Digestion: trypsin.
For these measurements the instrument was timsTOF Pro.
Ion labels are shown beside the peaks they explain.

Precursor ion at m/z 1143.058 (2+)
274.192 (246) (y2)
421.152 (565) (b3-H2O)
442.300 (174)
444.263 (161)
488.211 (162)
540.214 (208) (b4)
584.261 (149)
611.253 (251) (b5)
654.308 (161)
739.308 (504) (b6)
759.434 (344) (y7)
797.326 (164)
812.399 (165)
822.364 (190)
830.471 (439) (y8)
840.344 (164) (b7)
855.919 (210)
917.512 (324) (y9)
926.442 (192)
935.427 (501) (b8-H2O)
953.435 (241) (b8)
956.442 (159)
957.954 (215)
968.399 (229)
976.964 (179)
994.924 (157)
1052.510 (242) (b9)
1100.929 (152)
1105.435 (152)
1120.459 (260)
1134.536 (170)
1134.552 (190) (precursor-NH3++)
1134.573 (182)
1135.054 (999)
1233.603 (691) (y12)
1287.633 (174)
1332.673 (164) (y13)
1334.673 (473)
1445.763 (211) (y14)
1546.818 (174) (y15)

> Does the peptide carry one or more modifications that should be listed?
Yes, record propionamide on C3.

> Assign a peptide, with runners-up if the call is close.
1. YTC(pam)TAQTIVDNSSASADLVVR [0.99]